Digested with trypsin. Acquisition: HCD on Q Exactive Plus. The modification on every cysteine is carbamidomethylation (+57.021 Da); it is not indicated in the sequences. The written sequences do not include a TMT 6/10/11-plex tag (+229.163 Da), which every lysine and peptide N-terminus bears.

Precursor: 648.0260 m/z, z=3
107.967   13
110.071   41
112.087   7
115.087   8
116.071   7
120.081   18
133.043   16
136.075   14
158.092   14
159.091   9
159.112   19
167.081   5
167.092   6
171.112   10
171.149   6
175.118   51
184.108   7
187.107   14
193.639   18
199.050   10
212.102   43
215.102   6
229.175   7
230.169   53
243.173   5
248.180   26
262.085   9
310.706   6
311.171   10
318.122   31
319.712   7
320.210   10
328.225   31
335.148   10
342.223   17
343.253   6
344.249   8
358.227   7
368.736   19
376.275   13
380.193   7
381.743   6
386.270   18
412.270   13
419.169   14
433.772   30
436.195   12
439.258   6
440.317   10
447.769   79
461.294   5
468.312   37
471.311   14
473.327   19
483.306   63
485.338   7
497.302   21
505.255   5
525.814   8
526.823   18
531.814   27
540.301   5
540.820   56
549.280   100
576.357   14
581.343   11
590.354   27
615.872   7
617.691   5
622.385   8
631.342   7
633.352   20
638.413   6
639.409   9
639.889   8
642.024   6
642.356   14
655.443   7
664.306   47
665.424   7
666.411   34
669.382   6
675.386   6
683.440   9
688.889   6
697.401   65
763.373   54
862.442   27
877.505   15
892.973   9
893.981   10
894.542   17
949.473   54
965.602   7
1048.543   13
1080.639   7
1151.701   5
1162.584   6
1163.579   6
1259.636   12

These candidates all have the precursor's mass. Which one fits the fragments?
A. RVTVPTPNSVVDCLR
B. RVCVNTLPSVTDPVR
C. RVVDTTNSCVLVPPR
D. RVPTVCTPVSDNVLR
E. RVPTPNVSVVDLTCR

Chosen: E (RVPTPNVSVVDLTCR). Count the b and y ions that match: 5 for A, 5 for B, 5 for C, 8 for D and 24 for E.

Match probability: 99%
Fragment ions:
- 112.087: R-NH3 immonium
- 133.043: C(cam) immonium
- 158.092: y1-NH3
- 159.112: int(VS-CO)
- 175.118: y1
- 184.108: int(PN-CO)
- 187.107: int(VS)
- 193.639: b1++
- 212.102: int(PN)
- 215.102: int(VD)
- 230.169: whole tag
- 243.173: b2++
- 262.085: int(TC)
- 311.171: int(PNV)
- 318.122: y2-NH3
- 335.148: y2
- 342.223: b4++
- 381.743: b5-H2O++
- 386.270: b1
- 419.169: y3-NH3
- 436.195: y3
- 439.258: b6-NH3++
- 447.769: b6++
- 468.312: b2-NH3
- 485.338: b2
- 497.302: b7++
- 531.814: b8-H2O++
- 540.820: b8++
- 549.280: y4
- 581.343: b9-H2O++
- 590.354: b9++
- 639.889: b10++
- 642.024: precursor-H2O+++
- 642.356: precursor-NH3+++
- 655.443: a4
- 664.306: y5
- 665.424: b4-H2O
- 666.411: b4-NH3
- 683.440: b4
- 688.889: b11-NH3++
- 697.401: b11++
- 763.373: y6
- 862.442: y7
- 877.505: b6-NH3
- 949.473: y8
- 1048.543: y9
- 1080.639: b8
- 1162.584: y10
- 1163.579: y10 isotope
- 1259.636: y11